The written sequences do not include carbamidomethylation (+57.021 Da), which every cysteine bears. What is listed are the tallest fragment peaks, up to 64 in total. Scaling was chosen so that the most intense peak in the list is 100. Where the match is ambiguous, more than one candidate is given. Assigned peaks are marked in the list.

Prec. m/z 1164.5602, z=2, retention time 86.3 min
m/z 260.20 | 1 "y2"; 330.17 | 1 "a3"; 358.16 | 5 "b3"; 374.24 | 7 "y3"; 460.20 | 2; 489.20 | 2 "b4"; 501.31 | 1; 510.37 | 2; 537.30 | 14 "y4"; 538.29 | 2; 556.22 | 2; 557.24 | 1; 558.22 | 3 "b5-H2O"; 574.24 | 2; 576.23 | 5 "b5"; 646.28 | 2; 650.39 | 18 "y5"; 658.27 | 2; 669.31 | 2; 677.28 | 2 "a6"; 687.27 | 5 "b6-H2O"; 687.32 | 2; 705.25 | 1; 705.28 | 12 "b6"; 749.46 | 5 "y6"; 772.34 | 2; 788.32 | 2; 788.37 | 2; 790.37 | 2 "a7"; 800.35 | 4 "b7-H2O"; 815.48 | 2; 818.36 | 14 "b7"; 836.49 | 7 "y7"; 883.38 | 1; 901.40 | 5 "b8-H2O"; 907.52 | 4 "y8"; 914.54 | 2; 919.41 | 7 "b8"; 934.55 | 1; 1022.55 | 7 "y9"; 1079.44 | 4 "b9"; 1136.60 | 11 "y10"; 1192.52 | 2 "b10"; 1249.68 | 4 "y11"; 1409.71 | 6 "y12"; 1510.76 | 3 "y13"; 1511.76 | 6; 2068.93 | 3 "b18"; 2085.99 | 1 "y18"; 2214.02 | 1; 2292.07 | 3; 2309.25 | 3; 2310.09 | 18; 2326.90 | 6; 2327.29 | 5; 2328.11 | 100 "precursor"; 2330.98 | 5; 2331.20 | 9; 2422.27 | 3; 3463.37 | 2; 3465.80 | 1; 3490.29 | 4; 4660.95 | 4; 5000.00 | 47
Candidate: IEDMSELTCLNDASVLYNLK
Confidence in the match: confident
PTMs: only the fixed ones; Monoisotopic mass: 2327.1025 Da; Precursor error: +1.4 ppm; Bond coverage: 17 of 19; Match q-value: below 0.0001; Observed mass: 2327.106 Da; Residues the ladder does not order: I1-E2, L19-K20

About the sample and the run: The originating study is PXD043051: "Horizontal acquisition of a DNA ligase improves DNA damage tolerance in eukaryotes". The analysed material came from Adineta vaga. Sample conditions: material: whole animal soluble protein extract. Proteolysis was carried out with trypsin. The mass spectrometer used for acquisition was timsTOF Pro.